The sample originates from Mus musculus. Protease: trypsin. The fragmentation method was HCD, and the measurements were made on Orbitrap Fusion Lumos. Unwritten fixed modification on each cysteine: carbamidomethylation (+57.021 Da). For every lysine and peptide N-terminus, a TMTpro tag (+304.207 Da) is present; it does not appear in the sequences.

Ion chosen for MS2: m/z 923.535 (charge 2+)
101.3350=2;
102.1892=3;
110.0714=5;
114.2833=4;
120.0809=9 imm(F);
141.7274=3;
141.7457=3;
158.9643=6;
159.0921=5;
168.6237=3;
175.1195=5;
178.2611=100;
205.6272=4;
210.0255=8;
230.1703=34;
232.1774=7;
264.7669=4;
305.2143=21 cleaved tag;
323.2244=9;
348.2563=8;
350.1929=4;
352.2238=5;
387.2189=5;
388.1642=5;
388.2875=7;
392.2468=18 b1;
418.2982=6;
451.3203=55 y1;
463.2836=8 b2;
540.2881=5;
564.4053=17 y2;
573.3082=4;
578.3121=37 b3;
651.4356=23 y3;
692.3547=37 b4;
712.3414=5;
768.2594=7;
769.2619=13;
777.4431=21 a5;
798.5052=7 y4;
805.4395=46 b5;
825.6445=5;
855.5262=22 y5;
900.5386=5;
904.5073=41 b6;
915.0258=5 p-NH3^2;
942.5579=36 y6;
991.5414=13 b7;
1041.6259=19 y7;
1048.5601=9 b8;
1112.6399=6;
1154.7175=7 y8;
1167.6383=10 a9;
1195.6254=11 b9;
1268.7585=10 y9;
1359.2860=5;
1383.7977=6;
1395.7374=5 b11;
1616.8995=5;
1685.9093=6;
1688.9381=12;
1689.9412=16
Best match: SADNLVSGFSLK
Chance of being right: 99%
Modified residues: only the fixed ones
Calculated mass: 1845.0493 Da
Matched intensity: 59%
Species: Mus musculus